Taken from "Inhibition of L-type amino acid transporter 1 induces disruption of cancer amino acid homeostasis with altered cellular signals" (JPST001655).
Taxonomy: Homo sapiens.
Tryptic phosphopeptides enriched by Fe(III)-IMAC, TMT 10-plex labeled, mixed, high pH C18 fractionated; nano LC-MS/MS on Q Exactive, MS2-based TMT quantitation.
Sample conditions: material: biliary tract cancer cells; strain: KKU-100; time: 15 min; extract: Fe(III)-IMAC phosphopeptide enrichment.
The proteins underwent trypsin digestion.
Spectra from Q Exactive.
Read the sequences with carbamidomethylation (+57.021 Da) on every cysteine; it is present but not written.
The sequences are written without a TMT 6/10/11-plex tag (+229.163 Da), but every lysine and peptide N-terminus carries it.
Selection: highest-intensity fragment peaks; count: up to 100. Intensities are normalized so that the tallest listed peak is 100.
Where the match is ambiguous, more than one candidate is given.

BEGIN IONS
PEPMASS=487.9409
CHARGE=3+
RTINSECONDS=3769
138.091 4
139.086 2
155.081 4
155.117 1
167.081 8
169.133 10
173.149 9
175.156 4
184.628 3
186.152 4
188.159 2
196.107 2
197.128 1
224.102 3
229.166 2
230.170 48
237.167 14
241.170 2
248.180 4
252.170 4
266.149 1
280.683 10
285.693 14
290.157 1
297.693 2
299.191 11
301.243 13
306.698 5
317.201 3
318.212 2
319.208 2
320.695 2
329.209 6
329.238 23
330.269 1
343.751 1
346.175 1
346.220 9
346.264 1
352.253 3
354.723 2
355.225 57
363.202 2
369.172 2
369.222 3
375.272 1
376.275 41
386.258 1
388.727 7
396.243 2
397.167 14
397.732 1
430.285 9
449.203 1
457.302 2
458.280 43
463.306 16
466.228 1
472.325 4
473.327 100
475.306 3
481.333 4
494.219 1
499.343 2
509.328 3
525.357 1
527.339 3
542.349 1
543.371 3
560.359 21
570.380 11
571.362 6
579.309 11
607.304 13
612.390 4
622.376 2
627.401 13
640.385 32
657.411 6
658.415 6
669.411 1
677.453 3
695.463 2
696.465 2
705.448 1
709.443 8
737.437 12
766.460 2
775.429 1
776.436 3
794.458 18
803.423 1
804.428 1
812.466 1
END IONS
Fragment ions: 473.33 y2, 230.17 cleaved tag, 458.28 b2, 376.28 y1, 640.39 b4-H3PO4, 329.24 b1, 794.46 b6-H3PO4, 285.69 y3 2+, 237.17 y2 2+, 627.40 y4, 301.24 a1, 737.44 b5-H3PO4, 570.38 y3, 430.29 a2, 571.36 b3, 155.08 int. PG, 543.37 a3
Peptide call: VELS(ph)PGPPK, probability 90%
Precursor error: -2.5 ppm | Cleavages seen: 7 of 8